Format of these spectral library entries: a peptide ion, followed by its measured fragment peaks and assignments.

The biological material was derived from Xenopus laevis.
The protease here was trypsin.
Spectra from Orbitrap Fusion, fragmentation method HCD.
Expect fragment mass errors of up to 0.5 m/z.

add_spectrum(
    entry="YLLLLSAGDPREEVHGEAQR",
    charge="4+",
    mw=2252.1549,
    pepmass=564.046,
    peak_list=[(129.11, 105), (136.04, 361, "imm. Y"), (159.06, 88), (186.05, 220), (187.14, 83), (199.23, 217), (201.13, 41), (214.25, 51), (227.22, 179), (249.13, 266, "a2"), (250.24, 53), (277.14, 194, "b2"), (340.21, 47), (349.27, 56, "y6^2+"), (374.28, 40, "y3"), (390.21, 84, "b3"), (398.63, 43), (436.73, 334, "y11^3+"), (440.24, 52), (547.08, 91), (560.20, 97, "y5"), (584.49, 144, "y16^3+ or b16^3+"), (645.50, 69), (646.45, 47), (654.45, 1000, "y11^2+"), (655.24, 240), (702.93, 49, "y12-18^2+"), (738.31, 114), (739.40, 39), (744.47, 47), (776.08, 122, "y14^2+"), (817.17, 53), (819.62, 348, "y15^2+"), (820.39, 125), (876.14, 212, "y16^2+ or b16^2+"), (876.91, 64), (914.66, 38), (917.43, 52), (932.62, 47, "y17^2+"), (988.56, 39)]
)
Assignment confidence: 0.99

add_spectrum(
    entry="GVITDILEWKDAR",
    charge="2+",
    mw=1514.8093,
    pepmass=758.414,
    peak_list=[(129.08, 441, "a2"), (157.14, 199, "b2"), (175.11, 157, "y1"), (215.17, 151), (225.04, 180), (227.16, 111), (246.14, 1000, "y2"), (247.16, 139), (270.13, 336, "b3"), (330.08, 257), (371.23, 154, "b4"), (415.14, 138), (468.32, 142, "b5-18"), (486.15, 247, "b5"), (489.23, 178, "y4"), (515.88, 173, "y8^2+"), (573.34, 122, "y9^2+"), (599.32, 156, "b6"), (623.96, 342, "y10^2+"), (675.33, 548, "y5"), (676.34, 176, "y5 iso1"), (680.43, 368, "y11^2+"), (681.35, 204), (786.40, 123, "y6-18"), (804.31, 535, "y6"), (805.31, 215, "y6 iso1"), (917.40, 710, "y7"), (918.47, 344, "y7 iso1"), (919.49, 156), (1030.48, 287, "y8"), (1031.51, 208, "y8 iso1"), (1145.55, 556, "y9"), (1146.55, 282, "y9 iso1"), (1147.51, 141), (1246.56, 718, "y10"), (1247.57, 487, "y10 iso1"), (1248.56, 291), (1270.65, 130, "b11"), (1359.64, 163, "y11"), (1360.60, 109, "y11 iso1")]
)
Assignment confidence: 0.99

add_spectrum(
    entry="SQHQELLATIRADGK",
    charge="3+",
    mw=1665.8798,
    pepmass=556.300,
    peak_list=[(129.03, 1000, "y1-18"), (130.04, 592), (147.18, 394, "y1"), (155.10, 271), (159.06, 276), (173.07, 270), (204.06, 643, "y2"), (216.14, 250, "b2"), (234.08, 628), (244.05, 389), (258.15, 260), (262.12, 241), (315.23, 286), (352.93, 247), (472.87, 306, "y9^2+"), (479.69, 257), (484.97, 697, "y13^3+"), (492.25, 308), (493.16, 268), (538.80, 506), (547.63, 674), (548.42, 358), (610.35, 422, "b5"), (611.36, 223, "b5 iso1"), (625.02, 358), (628.39, 254), (649.62, 357), (682.22, 266), (723.34, 438, "b6"), (724.41, 366), (726.60, 718, "y13^2+"), (727.42, 309), (760.32, 438, "y7"), (762.17, 291), (813.34, 237), (831.43, 610, "y8"), (832.42, 452), (849.36, 365), (850.36, 285), (851.32, 390)]
)
Assignment confidence: 0.99

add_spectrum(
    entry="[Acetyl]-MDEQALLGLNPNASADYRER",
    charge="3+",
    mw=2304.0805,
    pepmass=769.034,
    peak_list=[(129.08, 485), (130.15, 203), (136.04, 172, "imm. Y"), (185.09, 163), (186.11, 149), (187.18, 194), (200.29, 127), (213.16, 131), (245.04, 202), (260.08, 253), (261.11, 139), (357.19, 131), (373.24, 248), (418.09, 179, "b3"), (531.28, 148), (546.11, 220, "b4"), (547.20, 130), (589.58, 242, "y10^2+"), (617.15, 416, "b5"), (623.24, 208, "y4"), (646.64, 290, "y11^2+"), (668.46, 251), (685.57, 734), (692.01, 197), (703.54, 188, "y12^2+"), (732.01, 1000, "y13^2+"), (788.41, 654, "y14^2+"), (789.35, 212), (804.74, 186), (835.26, 238), (836.24, 157), (845.01, 695, "y15^2+"), (880.58, 542, "y16^2+"), (903.39, 151), (936.42, 224), (944.63, 243, "y17^2+"), (1008.60, 156), (1066.59, 264, "y19^2+"), (1369.59, 183), (1370.68, 197)]
)
Assignment confidence: 0.99